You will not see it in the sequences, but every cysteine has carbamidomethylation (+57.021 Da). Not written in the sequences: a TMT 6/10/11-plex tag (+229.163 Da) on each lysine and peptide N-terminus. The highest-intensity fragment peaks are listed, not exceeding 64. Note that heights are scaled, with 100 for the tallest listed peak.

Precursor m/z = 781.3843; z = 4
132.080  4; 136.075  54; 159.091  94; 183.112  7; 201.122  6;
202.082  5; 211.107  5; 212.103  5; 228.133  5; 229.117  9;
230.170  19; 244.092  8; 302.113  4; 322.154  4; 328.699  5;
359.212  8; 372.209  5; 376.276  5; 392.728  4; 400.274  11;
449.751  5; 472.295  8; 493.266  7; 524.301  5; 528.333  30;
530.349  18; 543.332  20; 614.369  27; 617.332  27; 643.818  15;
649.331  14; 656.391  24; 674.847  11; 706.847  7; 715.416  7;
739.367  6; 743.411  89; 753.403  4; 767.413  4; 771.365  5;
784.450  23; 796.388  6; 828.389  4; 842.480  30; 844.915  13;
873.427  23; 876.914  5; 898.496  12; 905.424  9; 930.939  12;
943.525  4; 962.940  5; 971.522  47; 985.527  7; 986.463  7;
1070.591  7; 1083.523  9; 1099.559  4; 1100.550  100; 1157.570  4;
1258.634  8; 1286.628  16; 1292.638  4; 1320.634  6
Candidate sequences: {"ELAAEVEVQDGPNEDGEMFM(+15.99)RPGK": "tentative, 55%", "ELAAEVEVQDGPNEDGEM(+15.99)FMRPGK": "tentative, 40%"}
The peaks do not settle the modification site.
Organism: Homo sapiens
Peaks accounted for under the best match: 743.411 b5; 971.522 b7; 842.480 b6; 617.332 y9-CH4SO 2+; 614.369 b4; 873.427 y14-CH4SO 2+; 543.332 b3; 230.170 cleaved tag; 530.349 y3; 649.331 y9 2+; 844.915 y13-CH4SO 2+; 930.939 y15-CH4SO 2+; 674.847 y10-CH4SO 2+; 905.424 y14 2+; 472.295 b2; 359.212 b1; 1070.591 b8; 715.416 a5; 706.847 y10 2+; 739.367 y11-CH4SO 2+; 796.388 y12-CH4SO 2+; 771.365 y11 2+; 876.914 y13 2+; 962.940 y15 2+; 376.276 y1; 828.389 y12 2+; 943.525 a7

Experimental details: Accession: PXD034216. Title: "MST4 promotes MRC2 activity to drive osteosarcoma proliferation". The biological material was derived from Homo sapiens. The sample was digested using trypsin. Spectra were acquired by HCD fragmentation; the instrument was Orbitrap Fusion.